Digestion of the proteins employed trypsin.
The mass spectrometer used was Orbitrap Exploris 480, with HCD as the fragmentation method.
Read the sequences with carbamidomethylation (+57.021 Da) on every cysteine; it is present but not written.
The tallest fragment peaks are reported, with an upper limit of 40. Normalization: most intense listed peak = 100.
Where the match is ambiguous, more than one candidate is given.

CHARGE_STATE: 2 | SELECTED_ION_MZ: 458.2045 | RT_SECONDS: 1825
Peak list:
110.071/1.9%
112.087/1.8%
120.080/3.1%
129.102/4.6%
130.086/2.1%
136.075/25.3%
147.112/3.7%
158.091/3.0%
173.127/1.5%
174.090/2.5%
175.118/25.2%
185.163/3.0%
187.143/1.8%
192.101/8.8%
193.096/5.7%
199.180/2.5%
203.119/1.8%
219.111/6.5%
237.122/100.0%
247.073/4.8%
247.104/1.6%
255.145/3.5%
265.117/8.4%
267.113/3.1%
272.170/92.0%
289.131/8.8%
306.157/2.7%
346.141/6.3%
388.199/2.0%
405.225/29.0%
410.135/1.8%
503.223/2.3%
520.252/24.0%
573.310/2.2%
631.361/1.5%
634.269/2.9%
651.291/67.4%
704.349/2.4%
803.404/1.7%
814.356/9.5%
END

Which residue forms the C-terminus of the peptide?
Arginine [R].

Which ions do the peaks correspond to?
y1+ +R (175.118), y2+ +M (306.157), y3+ +V (405.225), y4+ +D (520.252), y5+ +M (651.291), y6+ +Y (814.356), b2+ +TY (265.117), y1-NH3+ (158.091), y2-NH3+ (289.131), y3-NH3+ (388.199), y4-NH3+ (503.223), y5-NH3+ (634.269), b2-H2O+ (247.104), a2+ (237.122), MD internal (247.073), MDV internal (346.141), YMD internal (410.135), immonium R-NH3 (112.087), immonium Y (136.075)

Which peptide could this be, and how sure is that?
#1 TYMDVMR - 99%

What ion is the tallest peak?
The peak at m/z 237.122 comes from a2+, that is, the first 2 residues (TY), charge 1+, minus CO.

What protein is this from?
Splicing factor 3B subunit 1 (SF3B1, O75533), residues 151 to 157.